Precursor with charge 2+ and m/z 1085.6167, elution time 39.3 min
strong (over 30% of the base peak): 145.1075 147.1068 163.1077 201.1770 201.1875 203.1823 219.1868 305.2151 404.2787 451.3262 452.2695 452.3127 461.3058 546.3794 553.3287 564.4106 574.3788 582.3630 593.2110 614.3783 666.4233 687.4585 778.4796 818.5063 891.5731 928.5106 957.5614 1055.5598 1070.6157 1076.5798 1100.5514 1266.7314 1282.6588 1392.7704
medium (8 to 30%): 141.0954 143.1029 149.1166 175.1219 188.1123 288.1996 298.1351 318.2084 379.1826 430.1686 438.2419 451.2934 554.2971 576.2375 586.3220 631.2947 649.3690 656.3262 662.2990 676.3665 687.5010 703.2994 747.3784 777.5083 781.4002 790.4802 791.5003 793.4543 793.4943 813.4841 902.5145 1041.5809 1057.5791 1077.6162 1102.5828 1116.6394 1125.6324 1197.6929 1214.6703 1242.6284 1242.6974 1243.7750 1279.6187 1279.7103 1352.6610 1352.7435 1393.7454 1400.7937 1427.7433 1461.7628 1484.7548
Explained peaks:
intact tag: 305.2151
b1: 404.2787
y1: 451.3262
b2: 461.3058
b3: 574.3788
y2: 582.3630
b4: 687.4585
y4: 778.4796
b5: 818.5063
y5: 891.5731
y7-NH3: 1076.5798
Candidate: [iTRAQ8plex]-VGIIMGSDSDLPVMK[iTRAQ8plex]
Probability: 99%
PTMs: an iTRAQ 8-plex tag on the N-terminus and an iTRAQ 8-plex tag on K15; Formula: C81[13C]14H164N22[15N]2O28S2; Precursor mass error: +8.7 ppm; Explained intensity: 23%; Bond coverage: 9 of 14; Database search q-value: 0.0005; Precursor neutral mass: 2169.219 Da
Apparently also in the isolation window: [iTRAQ8plex]-FTLFDGDISQQYK[iTRAQ8plex] (2+), giving b2 553.3287, y2 614.3783, b4 813.4841, b5 928.5106, y6 1070.6157, b7 1100.5514

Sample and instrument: This sample is of Arachis hypogaea origin. Recorded for this sample: run type: fraction series; material: shell; extract: high-pH reversed-phase peptide fraction; itraq channels: mixed treatment conditions. The digesting enzyme was trypsin. MS/MS acquired on TripleTOF 5600.